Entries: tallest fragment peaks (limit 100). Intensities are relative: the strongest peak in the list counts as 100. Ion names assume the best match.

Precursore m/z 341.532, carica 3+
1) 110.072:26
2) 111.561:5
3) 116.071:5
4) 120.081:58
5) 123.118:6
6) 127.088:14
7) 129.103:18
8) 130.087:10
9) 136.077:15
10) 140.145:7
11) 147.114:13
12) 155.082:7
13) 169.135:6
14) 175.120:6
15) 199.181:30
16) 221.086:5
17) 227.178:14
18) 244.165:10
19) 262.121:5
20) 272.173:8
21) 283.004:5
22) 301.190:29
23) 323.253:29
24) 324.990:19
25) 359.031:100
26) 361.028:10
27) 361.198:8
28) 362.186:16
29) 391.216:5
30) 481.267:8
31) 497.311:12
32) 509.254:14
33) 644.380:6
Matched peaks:
ion	m/z
y1	147.114
y2	244.165
y3	301.190
y5	497.311
y6	644.380
y7^2	391.216
y1-H2O	129.103
y1-NH3	130.087
b3-H2O	361.198
b3-NH3	362.186
b4-NH3	509.254
imm. H	110.072
imm. F	120.081
Candidates, best first:
1. QLHFPVGPK, probability 0.99
PTMs: none
Elemental formula: C49H75N13O11
Calculated mass: 1021.5709 Da
Intensity explained: 43%
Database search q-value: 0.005
Taxon: Saccharomyces cerevisiae
Neutral mass: 1021.574 Da

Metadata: Sample source (organism): Saccharomyces cerevisiae. Percoll-gradient purified mitochondria from YPGlyA-grown cells, guanidine lysis, acetone precipitation, tryptic digestion; Evosep One with Orbitrap Exploris 480, DDA positive mode; searches include phosphoadenosine (HKSTY) and phosphorylation variable modifications. Conditions of this sample: material: mitochondria; genotype: fmp40 deletion; method: Orbitrap Exploris 480, DDA positive mode. Proteolytic enzyme: trypsin. The technique used to fragment the peptides was HCD.